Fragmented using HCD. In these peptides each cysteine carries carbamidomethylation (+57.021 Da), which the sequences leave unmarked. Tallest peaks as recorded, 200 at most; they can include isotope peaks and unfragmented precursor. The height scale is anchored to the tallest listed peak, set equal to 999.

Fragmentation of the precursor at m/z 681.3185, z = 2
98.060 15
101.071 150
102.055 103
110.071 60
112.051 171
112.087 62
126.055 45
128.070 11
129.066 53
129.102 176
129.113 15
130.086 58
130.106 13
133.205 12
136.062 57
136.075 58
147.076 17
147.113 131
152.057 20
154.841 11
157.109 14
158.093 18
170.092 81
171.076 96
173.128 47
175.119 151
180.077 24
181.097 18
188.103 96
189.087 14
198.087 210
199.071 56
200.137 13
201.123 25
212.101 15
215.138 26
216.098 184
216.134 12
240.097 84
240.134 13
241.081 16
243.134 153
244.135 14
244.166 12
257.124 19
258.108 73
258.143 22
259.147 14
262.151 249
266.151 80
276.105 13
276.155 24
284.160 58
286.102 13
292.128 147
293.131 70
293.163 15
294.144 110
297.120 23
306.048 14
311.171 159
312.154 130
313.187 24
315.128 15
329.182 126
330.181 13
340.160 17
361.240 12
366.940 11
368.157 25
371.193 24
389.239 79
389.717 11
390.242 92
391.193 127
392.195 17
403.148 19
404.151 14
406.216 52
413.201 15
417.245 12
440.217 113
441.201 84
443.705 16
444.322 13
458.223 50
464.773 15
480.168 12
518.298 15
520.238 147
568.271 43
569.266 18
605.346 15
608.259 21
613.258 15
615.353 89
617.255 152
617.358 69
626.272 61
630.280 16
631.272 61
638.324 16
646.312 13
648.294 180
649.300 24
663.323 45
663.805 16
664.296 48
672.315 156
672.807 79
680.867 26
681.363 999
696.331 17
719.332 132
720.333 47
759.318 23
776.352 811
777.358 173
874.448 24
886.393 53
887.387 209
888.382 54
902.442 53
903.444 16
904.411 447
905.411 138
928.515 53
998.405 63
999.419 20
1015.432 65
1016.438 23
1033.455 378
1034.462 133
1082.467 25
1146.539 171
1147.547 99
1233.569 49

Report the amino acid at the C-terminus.
R (arginine).

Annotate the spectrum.
* 101.071 = a1
* 102.055 = imm. E
* 112.087 = imm. R-NH3
* 129.066 = int GA
* 129.113 = imm. R
* 157.109 = y1-H2O
* 158.093 = y1-NH3
* 173.128 = int SL-CO
* 175.119 = y1
* 188.103 = a2
* 198.087 = b2-H2O
* 199.071 = b2-NH3
* 201.123 = int SL
* 215.138 = int LE-CO
* 216.098 = b2
* 240.097 = int EQ-H2O
* 243.134 = int LE
* 244.135 = int LE M+1
* 257.124 = int QGA
* 258.108 = int EQ
* 262.151 = y2
* 297.120 = int EQG-H2O
* 311.171 = b3-H2O
* 312.154 = b3-NH3
* 315.128 = int EQG
* 329.182 = b3
* 371.193 = int LEQ
* 391.193 = y3
* 392.195 = y3 M+1
* 440.217 = b4-H2O
* 441.201 = b4-NH3
* 443.705 = y8-H2O(2+)
* 458.223 = b4
* 520.238 = y4
* 568.271 = b5-H2O
* 626.272 = b6-NH3
* 630.280 = y5-H2O
* 631.272 = y5-NH3
* 648.294 = y5
* 649.300 = y5 M+1
* 672.315 = p-H2O(2+)
* 672.807 = p-NH3(2+)
* 696.331 = b7-H2O
* 719.332 = y6
* 720.333 = y6 M+1
* 776.352 = y7
* 777.358 = y7 M+1
* 887.387 = y8-NH3
* 888.382 = y8-NH3 M+1
* 904.411 = y8
* 905.411 = y8 M+1
* 1033.455 = y9
* 1034.462 = y9 M+1
* 1082.467 = b10-H2O
* 1146.539 = y10
* 1147.547 = y10 M+1
* 1233.569 = y11

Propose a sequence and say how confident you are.
QSLEQGAQEESR 99%

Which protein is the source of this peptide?
Plectin (PLEC, Q15149), residues 1107 to 1118.

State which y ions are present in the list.
y1, y2, y3, y4, y5, y6, y7, y8, y9, y10 and y11.